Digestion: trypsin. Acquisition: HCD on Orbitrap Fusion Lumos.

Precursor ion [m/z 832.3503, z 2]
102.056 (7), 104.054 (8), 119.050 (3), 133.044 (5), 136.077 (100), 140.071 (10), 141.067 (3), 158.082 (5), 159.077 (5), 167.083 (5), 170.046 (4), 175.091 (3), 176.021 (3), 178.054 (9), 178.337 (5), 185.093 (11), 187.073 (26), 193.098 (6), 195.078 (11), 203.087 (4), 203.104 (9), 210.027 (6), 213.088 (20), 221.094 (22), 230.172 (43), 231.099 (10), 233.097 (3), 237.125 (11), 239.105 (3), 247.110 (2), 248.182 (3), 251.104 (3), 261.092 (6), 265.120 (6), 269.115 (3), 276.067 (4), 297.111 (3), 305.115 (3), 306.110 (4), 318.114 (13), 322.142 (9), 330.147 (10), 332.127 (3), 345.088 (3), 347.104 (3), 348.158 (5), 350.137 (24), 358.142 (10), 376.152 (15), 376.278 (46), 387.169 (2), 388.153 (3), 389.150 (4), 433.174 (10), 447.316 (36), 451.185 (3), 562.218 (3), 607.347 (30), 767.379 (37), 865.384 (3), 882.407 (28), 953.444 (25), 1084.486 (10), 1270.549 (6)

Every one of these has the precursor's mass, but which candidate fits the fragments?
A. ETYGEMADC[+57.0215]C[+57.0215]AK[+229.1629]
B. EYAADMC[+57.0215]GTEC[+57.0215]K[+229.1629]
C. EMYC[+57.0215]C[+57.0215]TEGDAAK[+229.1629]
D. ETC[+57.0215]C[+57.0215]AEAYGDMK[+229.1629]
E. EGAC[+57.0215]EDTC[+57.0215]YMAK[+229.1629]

ETYGEMADC[+57.0215]C[+57.0215]AK[+229.1629] (A).

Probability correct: 0.99
Fragment assignments: y1 at 376.278; y2 at 447.316; y3 at 607.347; y4 at 767.379; y5 at 882.407; y6 at 953.444; y7 at 1084.486; y9 at 1270.549; b2 at 231.099; b4 at 451.185; y5-NH3 at 865.384; b2-H2O at 213.088; b3-H2O at 376.152; b4-H2O at 433.174; b5-H2O at 562.218; a1 at 102.056; a2 at 203.104; internal GE-CO at 159.077; internal MA-CO at 175.091; internal GE at 187.073; internal YG-CO at 193.098; internal MA at 203.087; internal YG at 221.094; internal EM-CO at 233.097; internal TY-CO at 237.125; internal TY-H2O at 247.110; internal EM at 261.092; internal TY at 265.120; internal DC[+57.0215] at 276.067; internal GEM at 318.114; internal TYG at 322.142; internal YGE-H2O at 332.127; internal ADC[+57.0215] at 347.104; internal YGE at 350.137; internal GEMA at 389.150; immonium M at 104.054; immonium C(cam) at 133.044; immonium Y at 136.077; intact tag at 230.172